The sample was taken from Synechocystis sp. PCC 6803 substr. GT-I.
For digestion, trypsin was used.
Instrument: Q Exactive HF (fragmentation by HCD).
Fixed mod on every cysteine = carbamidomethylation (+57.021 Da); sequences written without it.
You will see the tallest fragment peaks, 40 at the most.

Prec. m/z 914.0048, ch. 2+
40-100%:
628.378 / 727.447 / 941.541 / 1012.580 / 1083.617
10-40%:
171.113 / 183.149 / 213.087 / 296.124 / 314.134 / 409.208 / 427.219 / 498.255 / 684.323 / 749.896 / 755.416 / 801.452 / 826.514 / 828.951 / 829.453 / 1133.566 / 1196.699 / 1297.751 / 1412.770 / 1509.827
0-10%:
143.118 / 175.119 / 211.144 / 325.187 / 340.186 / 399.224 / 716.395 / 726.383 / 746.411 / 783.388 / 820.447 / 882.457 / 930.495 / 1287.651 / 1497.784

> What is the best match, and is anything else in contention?
GIFPN[Deamidated]TLAADVVPATIAR 99%

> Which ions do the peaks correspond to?
143.12 is a2, 171.11 is b2, 175.12 is y1, 213.09 is int PN[Deamidated], 296.12 is int PN[Deamidated]T-H2O, 314.13 is int PN[Deamidated]T, 427.22 is int PN[Deamidated]TL, 498.26 is int PN[Deamidated]TLA, 628.38 is y6, 726.38 is b7-H2O, 727.45 is y7, 746.41 is y15-H2O++, 755.42 is y15++, 826.51 is y8, 828.95 is y16++, 829.45 is y16++ M+1, 941.54 is y9, 1012.58 is y10, 1083.62 is y11, 1196.70 is y12, 1297.75 is y13, 1412.77 is y14, 1509.83 is y15

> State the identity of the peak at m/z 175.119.
It is y1 at m/z 175.119: the last residue (R), charge 1+.

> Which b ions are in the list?
b2.

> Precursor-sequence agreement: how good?
The calculated m/z equals 914.0042; accordingly, the error equals +0.7 ppm.

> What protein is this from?
Orange carotenoid-binding protein (slr1963, P74102), residues 10 to 27.